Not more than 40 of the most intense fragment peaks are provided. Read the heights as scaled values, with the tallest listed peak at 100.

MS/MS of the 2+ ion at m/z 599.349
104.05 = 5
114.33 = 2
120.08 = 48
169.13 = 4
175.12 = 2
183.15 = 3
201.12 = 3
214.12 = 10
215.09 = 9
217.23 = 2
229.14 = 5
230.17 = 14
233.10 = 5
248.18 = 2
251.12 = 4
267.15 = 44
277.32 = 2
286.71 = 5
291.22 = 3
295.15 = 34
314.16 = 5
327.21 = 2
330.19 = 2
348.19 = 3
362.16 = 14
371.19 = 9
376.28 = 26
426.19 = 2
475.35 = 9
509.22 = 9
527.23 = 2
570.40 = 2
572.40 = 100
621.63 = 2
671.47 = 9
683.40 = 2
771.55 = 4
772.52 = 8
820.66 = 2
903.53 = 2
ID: FFMTVPVK[+229.1629]
Certainty: confident, 99%
Modifications: a TMT 6/10/11-plex tag on K8
Theoretical neutral mass: 1196.6830 Da
Cleavages seen: 6 of 7
Measured neutral mass: 1196.683 Da
Residues the ladder does not order: none
Matched peaks: 572.40 is y3; 120.08 is imm F; 267.15 is a2; 295.15 is b2; 376.28 is y1; 230.17 is whole tag; 475.35 is y2; 509.22 is b4-H2O; 215.09 is MT-H2O internal; 671.47 is y4; 772.52 is y5; 233.10 is MT internal; 104.05 is imm M; 201.12 is TV internal; 426.19 is b3; 527.23 is b4

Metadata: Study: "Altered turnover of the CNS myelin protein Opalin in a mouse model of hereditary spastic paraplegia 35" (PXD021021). The sample was sourced from Mus musculus. Conditions of this sample: material: brain myelin; mixed conditions: wild type and FA2H knockout at 6, 13 and 17 months. The sample was digested using trypsin. The instrument in this experiment was LTQ Orbitrap Velos. These are deconvoluted peaks, so an ion of higher charge, the precursor included, can appear at its 1+ m/z.